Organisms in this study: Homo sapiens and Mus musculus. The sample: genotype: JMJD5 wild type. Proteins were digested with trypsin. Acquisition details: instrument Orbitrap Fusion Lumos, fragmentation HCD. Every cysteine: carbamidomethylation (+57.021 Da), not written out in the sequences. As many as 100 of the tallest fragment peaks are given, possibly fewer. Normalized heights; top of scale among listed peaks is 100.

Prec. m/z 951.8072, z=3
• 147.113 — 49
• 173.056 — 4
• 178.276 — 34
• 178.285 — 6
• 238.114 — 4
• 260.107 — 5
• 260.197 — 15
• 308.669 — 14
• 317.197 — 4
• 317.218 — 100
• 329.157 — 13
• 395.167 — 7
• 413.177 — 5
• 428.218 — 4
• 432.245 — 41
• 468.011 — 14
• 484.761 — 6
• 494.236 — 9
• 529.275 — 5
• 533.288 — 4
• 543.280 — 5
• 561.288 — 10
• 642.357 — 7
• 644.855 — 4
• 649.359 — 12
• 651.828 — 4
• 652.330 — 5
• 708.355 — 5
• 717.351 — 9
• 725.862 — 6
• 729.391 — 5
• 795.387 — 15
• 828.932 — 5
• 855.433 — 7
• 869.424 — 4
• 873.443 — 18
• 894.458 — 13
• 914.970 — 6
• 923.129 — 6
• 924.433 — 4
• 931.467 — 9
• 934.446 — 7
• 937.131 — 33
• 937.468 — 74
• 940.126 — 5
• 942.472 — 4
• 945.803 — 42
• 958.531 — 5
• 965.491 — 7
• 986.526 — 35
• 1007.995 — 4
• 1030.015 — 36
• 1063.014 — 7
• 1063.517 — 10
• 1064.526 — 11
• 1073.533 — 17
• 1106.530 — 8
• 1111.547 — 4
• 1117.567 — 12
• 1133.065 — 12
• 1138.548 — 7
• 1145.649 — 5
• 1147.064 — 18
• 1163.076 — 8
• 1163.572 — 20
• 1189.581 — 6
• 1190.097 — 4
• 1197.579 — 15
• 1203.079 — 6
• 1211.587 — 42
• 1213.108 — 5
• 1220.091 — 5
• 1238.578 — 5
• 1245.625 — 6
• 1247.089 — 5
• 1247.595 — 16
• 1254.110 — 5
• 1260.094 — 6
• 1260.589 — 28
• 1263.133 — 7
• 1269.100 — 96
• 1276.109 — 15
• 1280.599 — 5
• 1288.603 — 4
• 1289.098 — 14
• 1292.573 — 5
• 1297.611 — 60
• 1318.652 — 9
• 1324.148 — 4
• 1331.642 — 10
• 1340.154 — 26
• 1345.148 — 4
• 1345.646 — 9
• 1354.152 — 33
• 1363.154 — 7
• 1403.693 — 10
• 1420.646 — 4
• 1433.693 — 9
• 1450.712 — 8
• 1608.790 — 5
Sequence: (+43.01)-ERTVLSGSIMQGTPRATTESFEDGLK (30%)
Neutral mass: 2852.400 Da
Fragment matches: y1 147.113 | b1 173.056 | MQ internal 260.107 | y2 260.197 | y3 317.218 | b2 329.157 | b3-NH3 413.177 | b8-H2O^2 428.218 | y4 432.245 | b9-H2O^2 484.761 | b4 529.275 | y5-H2O 543.280 | y5 561.288 | b5 642.357 | b12^2 651.828 | b12^2 isotope 652.330 | y6 708.355 | y13-NH3^2 717.351 | y13^2 725.862 | b6 729.391 | y7 795.387 | b15^2 828.932 | b8-H2O 855.433 | b8 873.443 | y25^3 894.458 | b17^2 914.970 | y8 924.433 | y17^2 934.446 | precursor-H2O^3 945.803 | a9 958.531 | b18^2 965.491 | b9 986.526 | b19^2 1030.015 | y20^2 1063.014 | y20^2 isotope 1063.517 | b20-H2O^2 1064.526 | b20^2 1073.533 | y21^2 1106.530 | b10 1117.567 | b21-NH3^2 1138.548 | b21^2 1147.064 | y22^2 1163.076 | y22^2 isotope 1163.572 | b22-NH3^2 1203.079 | b22^2 1211.587 | b11 1245.625 | b23-H2O^2 1260.094 | b23-NH3^2 1260.589 | y24^2 1263.133 | b23^2 1269.100 | b24-H2O^2 1288.603 | b24-NH3^2 1289.098 | b24^2 1297.611 | b25-H2O^2 1345.148 | b25-NH3^2 1345.646 | b25^2 1354.152 | b13 1403.693 | y13-NH3 1433.693 | y13 1450.712 | y15 1608.790